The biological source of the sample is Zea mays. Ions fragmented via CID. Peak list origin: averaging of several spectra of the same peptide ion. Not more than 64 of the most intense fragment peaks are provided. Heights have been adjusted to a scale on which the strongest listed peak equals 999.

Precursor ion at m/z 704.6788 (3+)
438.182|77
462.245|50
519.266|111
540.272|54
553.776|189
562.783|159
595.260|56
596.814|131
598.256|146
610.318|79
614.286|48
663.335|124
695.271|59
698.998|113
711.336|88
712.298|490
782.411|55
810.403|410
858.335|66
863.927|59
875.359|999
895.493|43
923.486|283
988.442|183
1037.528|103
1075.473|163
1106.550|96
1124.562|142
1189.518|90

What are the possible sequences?
VPHLSEFLNSLYNC[Carbamidomethyl]QYK, secure, 99%

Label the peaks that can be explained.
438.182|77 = y6++
462.245|50 = b8++
519.266|111 = b9++
540.272|54 = unassigned
553.776|189 = b10-H2O++
562.783|159 = b10++
595.260|56 = y9++
596.814|131 = unassigned
598.256|146 = y4
610.318|79 = b11-H2O++
614.286|48 = unassigned
663.335|124 = b6
695.271|59 = y5-NH3
698.998|113 = precursor-NH3+++
711.336|88 = internal-PHLSEF
712.298|490 = y5
782.411|55 = a7
810.403|410 = b7
858.335|66 = y6-NH3
863.927|59 = unassigned
875.359|999 = y6
895.493|43 = a8
923.486|283 = b8
988.442|183 = y7
1037.528|103 = b9
1075.473|163 = y8
1106.550|96 = b10-H2O
1124.562|142 = b10
1189.518|90 = y9

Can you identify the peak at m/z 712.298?
The ion at m/z 712.298 is y5, corresponding to the last 5 residues (NCQYK), charge 1+.

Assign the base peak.
m/z: 875.359 | Ion: y6 | Description: the last 6 residues (YNCQYK), charge 1+

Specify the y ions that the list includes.
y4, y5, y6, y7, y8 and y9.